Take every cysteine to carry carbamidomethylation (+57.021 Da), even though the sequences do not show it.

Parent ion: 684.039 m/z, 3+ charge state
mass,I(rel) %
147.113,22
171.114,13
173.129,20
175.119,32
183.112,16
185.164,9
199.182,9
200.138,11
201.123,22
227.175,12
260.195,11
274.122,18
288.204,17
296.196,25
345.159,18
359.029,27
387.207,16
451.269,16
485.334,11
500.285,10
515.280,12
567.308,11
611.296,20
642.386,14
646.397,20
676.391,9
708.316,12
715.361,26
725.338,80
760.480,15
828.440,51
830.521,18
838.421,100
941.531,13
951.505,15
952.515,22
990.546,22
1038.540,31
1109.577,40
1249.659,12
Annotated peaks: 175.119 -> y1 +R; 288.204 -> y2 +I; 451.269 -> y3 +Y; 611.296 -> y4 +C; 725.338 -> y5 +N; 838.421 -> y6 +I; 951.505 -> y7 +L; 1038.540 -> y8 +S; 1109.577 -> y9 +A; 715.361 -> b7; 828.440 -> b8 +L; 941.531 -> b9 +I; 708.316 -> y5-NH3; 173.129 -> internal SL-CO; 183.112 -> internal SL-H2O; 199.182 -> internal LI-CO; 201.123 -> internal SL; 227.175 -> internal LI
Leading candidate: DKELTGALIASLINCYIR (prob. 0.99)
Modifications: only the fixed ones | Calculated mass: 2049.0929 Da | Intensity explained: 60% | Cleavages seen: 11 of 17 | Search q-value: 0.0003

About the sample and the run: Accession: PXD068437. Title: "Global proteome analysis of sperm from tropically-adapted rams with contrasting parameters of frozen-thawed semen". Derived from Ovis aries. Sample conditions: strain: hair sheep. Proteins were subjected to digestion with trypsin. Measurements were performed with Q Exactive Plus as the instrument.